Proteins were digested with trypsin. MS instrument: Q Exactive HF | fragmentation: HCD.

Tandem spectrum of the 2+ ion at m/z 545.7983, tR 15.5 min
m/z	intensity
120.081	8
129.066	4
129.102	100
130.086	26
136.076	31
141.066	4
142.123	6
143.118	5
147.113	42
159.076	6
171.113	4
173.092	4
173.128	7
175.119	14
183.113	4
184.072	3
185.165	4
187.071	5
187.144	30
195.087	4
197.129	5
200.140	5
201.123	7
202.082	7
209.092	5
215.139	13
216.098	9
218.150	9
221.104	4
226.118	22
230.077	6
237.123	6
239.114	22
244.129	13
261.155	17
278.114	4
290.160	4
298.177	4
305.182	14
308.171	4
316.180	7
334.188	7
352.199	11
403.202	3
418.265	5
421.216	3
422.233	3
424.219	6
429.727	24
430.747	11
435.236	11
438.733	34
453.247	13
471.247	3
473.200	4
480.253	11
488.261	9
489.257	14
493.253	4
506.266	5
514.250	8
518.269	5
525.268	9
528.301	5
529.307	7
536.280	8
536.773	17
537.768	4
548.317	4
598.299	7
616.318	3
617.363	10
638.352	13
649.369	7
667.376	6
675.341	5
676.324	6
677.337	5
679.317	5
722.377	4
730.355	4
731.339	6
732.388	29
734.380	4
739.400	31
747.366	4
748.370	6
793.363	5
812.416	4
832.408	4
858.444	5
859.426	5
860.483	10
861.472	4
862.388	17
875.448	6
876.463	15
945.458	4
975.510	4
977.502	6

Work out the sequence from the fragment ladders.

A neutral mass of 1089.582 Da follows from the precursor at m/z 545.7983 with charge 2+.

y series, C-terminal residue first, counted from water plus a proton (19.018):
y1 147.113: +128.095 = K
y2 261.155: +114.042 = N
y3 424.219: +163.064 = Y
y4 525.268: +101.049 = T
y5 638.352: +113.084 = L/I
y6 739.400: +101.048 = T
y7 876.463: +137.063 = H
y8 977.502: +101.039 = T
Last y ion to whole peptide (MH+): 113.09 = L/I

b series read N-terminus first; origin at a proton (1.007):
b2 215.139: +214.132 = a mass that would fit L/I + T
b3 352.199: +137.060 = H
b4 453.247: +101.048 = T
b6 667.376: +214.129 = a mass that would fit L/I + T
Taking water and the last b ion from MH+ leaves 405.20 = residues not identified by this step

So the match is LTHTLTYNK, and its mass works out to 1089.582 Da. Caveat: nothing in these steps tells L from I.

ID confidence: 99%
Marked peaks:
y(1)-18 129.102
y(1)-17 130.086
imm. Y 136.076
y(1) 147.113
a(2) 187.144
b(2)-18 197.129
b(2) 215.139
int. TH-18 221.104
int. TH 239.114
y(2)-17 244.129
y(2) 261.155
int. YN 278.114
b(3) 352.199
y(3) 424.219
y(7)-18(2+) 429.727
b(4)-18 435.236
y(7)(2+) 438.733
b(4) 453.247
y(8)-18(2+) 480.253
y(8)(2+) 489.257
y(4) 525.268
b(5)-18 548.317
y(5) 638.352
b(6)-18 649.369
b(6) 667.376
y(6)-17 722.377
y(6) 739.400
y(7)-18 858.444
y(7)-17 859.426
y(7) 876.463
y(8) 977.502